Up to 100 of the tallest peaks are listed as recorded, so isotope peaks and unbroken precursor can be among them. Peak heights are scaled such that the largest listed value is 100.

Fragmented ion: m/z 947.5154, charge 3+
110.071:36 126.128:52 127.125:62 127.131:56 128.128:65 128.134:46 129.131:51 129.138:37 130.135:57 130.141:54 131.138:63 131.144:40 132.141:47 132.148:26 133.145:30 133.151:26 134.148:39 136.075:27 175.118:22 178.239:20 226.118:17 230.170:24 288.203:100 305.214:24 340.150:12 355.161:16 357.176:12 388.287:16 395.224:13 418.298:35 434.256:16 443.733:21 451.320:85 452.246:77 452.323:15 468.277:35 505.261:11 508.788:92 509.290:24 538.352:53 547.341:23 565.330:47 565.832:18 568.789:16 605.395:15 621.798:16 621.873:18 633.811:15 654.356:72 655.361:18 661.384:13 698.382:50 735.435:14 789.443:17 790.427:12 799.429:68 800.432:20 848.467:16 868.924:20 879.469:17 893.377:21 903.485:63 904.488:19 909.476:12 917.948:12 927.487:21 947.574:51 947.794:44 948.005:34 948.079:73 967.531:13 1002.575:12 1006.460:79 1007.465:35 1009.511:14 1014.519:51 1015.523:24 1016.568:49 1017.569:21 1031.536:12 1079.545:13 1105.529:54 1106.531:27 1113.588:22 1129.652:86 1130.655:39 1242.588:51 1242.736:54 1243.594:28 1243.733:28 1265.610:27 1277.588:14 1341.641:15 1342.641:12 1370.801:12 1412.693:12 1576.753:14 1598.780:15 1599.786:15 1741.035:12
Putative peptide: (+304.21)-LENQNLLIQVEEVSQTC(+57.02)SK(+304.21) (confidence 99%)
PTMs: a TMTpro tag on the N-terminus, carbamidomethylation on C17 and a TMTpro tag on K19
Formula: C109[13C]14H208N28[15N]4O41S
Theoretical neutral mass: 2839.5247 Da
Precursor mass error: -0.1 ppm
Backbone bonds with an ion: 16 of 18
Protein's organism: Homo sapiens
Measured neutral mass: 2839.524 Da
Peak assignments: 126.128 reporter, 127.125 reporter, 127.131 reporter, 128.128 reporter, 128.134 reporter, 129.131 reporter, 129.138 reporter, 130.135 reporter, 130.141 reporter, 131.138 reporter, 131.144 reporter, 132.141 reporter, 132.148 reporter, 133.145 reporter, 133.151 reporter, 134.148 reporter, 305.214 intact tag, 357.176 internal QVE, 418.298 b_1+, 451.320 y_1+, 452.323 y_1+ isotope, 538.352 y_2+, 547.341 b_2+, 661.384 b_3+, 698.382 y_3+, 789.443 b_4+, 799.429 y_4+, 800.432 y_4+ isotope, 903.485 b_5+, 904.488 b_5+ isotope, 909.476 y_5-H2O+, 927.487 y_5+, 1014.519 y_6+, 1015.523 y_6+ isotope, 1016.568 b_6+, 1017.569 b_6+ isotope, 1113.588 y_7+, 1129.652 b_7+, 1130.655 b_7+ isotope, 1242.736 b_8+, 1243.733 b_8+ isotope, 1370.801 b_9+

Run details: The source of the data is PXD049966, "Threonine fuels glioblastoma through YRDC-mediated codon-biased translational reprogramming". Sample origin: Homo sapiens. Experimental condition: strain: GSC456; material: glioblastoma stem cells; health: glioblastoma; fraction: 04. Proteolytic enzyme: trypsin. Acquisition: HCD on Orbitrap Fusion Lumos.